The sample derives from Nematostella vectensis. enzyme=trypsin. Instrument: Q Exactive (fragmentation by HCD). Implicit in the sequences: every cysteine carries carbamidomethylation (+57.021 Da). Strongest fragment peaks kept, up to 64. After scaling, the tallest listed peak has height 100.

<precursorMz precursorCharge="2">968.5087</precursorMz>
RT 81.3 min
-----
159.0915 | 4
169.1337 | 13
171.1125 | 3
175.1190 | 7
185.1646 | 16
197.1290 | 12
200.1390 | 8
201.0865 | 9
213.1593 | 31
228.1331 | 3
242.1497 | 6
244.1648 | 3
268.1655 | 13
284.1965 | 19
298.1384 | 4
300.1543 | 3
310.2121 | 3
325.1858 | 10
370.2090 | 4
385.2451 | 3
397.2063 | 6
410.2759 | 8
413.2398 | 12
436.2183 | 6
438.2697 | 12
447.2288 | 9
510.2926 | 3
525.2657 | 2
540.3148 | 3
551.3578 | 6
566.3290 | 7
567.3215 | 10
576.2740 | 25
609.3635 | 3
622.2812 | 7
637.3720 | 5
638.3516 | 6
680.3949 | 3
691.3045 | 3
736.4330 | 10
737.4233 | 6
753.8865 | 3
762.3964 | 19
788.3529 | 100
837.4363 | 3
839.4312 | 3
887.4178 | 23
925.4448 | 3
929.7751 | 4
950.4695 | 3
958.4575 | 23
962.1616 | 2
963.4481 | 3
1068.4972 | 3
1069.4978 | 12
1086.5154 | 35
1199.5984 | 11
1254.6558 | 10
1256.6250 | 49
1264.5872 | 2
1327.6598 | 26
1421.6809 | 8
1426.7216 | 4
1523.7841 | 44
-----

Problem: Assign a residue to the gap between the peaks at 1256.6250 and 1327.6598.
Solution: It works out to 71.0348, which fits alanine (A) (residue mass 71.0371).

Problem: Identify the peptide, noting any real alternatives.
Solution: LVAEPVAGIQAVPDESNAR
Conf.: 0.99
Runners-up: none

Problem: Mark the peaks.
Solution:
175.1190  y1
447.2288  y4
576.2740  y5
691.3045  y6
788.3529  y7
887.4178  y8
958.4575  y9
1086.5154  y10
1199.5984  y11
1256.6250  y12
1327.6598  y13
1426.7216  y14
1523.7841  y15
762.3964  y15 2+
213.1593  b2
284.1965  b3
413.2398  b4
510.2926  b5
609.3635  b6
680.3949  b7
737.4233  b8
1068.4972  y10-H2O
1069.4978  y10-NH3
753.8865  y15-NH3 2+
185.1646  a2
385.2451  a4
169.1337  int. PV-CO
171.1125  int. VA
197.1290  int. PV
201.0865  int. AE
228.1331  int. VAG
242.1497  int. IQ
268.1655  int. PVA
298.1384  int. AEP
300.1543  int. VAE
325.1858  int. PVAG
370.2090  int. AGIQ
397.2063  int. VAEP
438.2697  int. PVAGI
566.3290  int. PVAGIQ